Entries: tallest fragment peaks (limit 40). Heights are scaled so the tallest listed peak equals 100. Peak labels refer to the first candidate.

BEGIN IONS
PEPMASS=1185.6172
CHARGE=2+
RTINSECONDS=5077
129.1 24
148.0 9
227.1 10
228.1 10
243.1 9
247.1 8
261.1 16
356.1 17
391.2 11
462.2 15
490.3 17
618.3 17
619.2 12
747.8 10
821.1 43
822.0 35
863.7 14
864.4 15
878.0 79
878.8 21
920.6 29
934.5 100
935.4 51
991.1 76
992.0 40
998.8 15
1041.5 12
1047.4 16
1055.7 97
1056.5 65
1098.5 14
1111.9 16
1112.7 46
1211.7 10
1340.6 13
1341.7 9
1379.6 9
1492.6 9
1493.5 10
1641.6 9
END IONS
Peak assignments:
148.0: y1 +E
261.1: y2 +I
228.1: b2 +KV
391.2: b3 +Y
490.3: b4 +V
618.3: b5 +K
1098.5: b9
1211.7: b10 +L
1340.6: b11 +E
1641.6: b14 +GED
878.0: b15(2+) +L
934.5: b16(2+) +L
1055.7: b18(2+) +LE
1379.6: b12-H2O
462.2: a4
1341.7: b11 M+1
Proposed peptide: KVYVKPDMHLEGEDLLLEIE
How sure: very high, 99%
Runners-up: none
Chemical formula: C107H172N24O34S
Calculated monoisotopic mass: 2369.2188 Da
Precursor mass error: +0.4 ppm
Matched intensity: 42%
Cleavages seen: 12 of 19
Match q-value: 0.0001
Protein match: Pyruvate carboxylase (LOC108715122, A0A1L8GCZ4)
Protein positions: 1158-1177
Observed mass: 2369.220 Da
Order not shown by the fragments: K1-V2, P6-H9, G12-D14, L17-E18

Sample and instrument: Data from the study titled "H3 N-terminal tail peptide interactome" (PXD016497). Sample from Xenopus laevis. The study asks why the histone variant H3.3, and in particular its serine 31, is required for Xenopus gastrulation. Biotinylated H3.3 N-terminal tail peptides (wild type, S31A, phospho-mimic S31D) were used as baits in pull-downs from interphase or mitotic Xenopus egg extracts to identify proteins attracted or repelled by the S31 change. The sample: material: egg extract; extract: biotinylated H3.3 N-terminal tail peptide pull-down, streptavidin beads. Digestion: trypsin. Acquisition details: instrument Orbitrap Fusion, fragmentation HCD. Low-resolution MS/MS; allow 0.5 m/z on fragment masses.